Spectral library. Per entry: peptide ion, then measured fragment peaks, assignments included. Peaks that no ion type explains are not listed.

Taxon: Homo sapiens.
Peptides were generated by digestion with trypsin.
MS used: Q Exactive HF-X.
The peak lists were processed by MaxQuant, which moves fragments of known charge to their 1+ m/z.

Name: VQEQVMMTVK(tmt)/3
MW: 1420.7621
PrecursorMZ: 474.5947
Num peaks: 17
101.0708 5 immonium Q
102.0548 8 immonium E
104.0527 39 immonium M
211.1075 7 b2-NH3
228.1342 21 b2
230.1698 76 tag ion
339.1657 8 b3-H2O
357.1762 13 b3
376.2753 100 y1
386.1664 9 int(QEQ)
468.2082 6 b4-NH3
485.2347 14 b4
576.3920 32 y3
584.3024 9 b5
689.4225 7 y4-H2O
707.4321 12 y4
820.4644 7 y5-H2O
Confidence: 99%

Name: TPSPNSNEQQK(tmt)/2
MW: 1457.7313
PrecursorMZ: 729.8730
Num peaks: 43
157.0973 12 int(PS-CO)
167.0814 8 int(PS-H2O)
171.1128 45 a2
181.0967 4 b2-H2O
184.1081 12 int(PN-CO)
185.0921 18 int(PS)
199.1077 58 b2
202.0822 6 int(NS)
212.1030 35 int(PN)
230.1702 30 tag ion
268.1276 14 b3-H2O
281.1245 14 int(SPN-H2O)
286.1400 17 b3
299.1349 24 int(SPN)
368.1563 6 int(EQQ-H2O)
376.2756 66 y1
386.1661 3 int(EQQ)
413.1777 7 int(PNSN)
486.3225 4 y2-H2O
487.3057 10 y2-NH3
504.3344 64 y2
542.2202 7 int(PNSNE)
578.3019 10 y8-H2O++
584.2736 4 b6
615.3660 20 y3-NH3
632.3930 56 y3
679.3496 6 y10++
721.3580 3 p-NH3++
743.4258 10 y4-H2O
744.4071 3 y4-NH3
761.4358 38 y4
858.4467 5 y5-NH3
875.4786 31 y5
944.4940 4 y6-H2O
945.4800 5 y6-NH3
962.5108 50 y6
1059.5275 11 y7-NH3
1076.5526 25 y7
1156.5780 36 y8-NH3
1173.6064 100 y8
1243.6049 3 y9-NH3
1260.6375 32 y9
1340.6615 4 y10-NH3
Confidence: 99%

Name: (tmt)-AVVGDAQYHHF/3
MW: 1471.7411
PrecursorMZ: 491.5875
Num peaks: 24
101.0709 8 immonium Q
110.0713 76 immonium H
120.0808 22 immonium F
136.0758 16 immonium Y
166.0864 4 y1
173.0559 4 int(GD)
200.1028 4 int(AQ)
230.1702 100 tag ion
247.1301 3 int(HH-CO)
273.2120 8 a1
275.1252 11 int(HH)
285.1344 7 y2-H2O
301.1294 8 int(YH)
301.2070 37 b1
303.1453 42 y2
372.2807 12 a2
400.2757 78 b2
429.1883 4 int(QYH)
438.1879 4 int(YHH)
440.2042 8 y3
499.3445 16 b3
556.3663 17 b4
671.3928 44 b5
742.4291 3 b6
Confidence: 99%

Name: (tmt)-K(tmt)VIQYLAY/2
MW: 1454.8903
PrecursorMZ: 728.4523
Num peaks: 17
101.0709 7 immonium Q
136.0757 20 immonium Y
182.0813 6 y1
230.1702 46 tag ion
253.1162 6 y2
587.4278 10 b1
658.5010 8 a2
686.4974 18 b2
771.5857 10 a3
799.5805 25 b3
899.6434 19 a4
927.6390 100 b4
1062.7079 32 a5
1090.7032 60 b5
1175.7919 7 a6
1203.7872 16 b6
1274.8246 4 b7
Confidence: 99%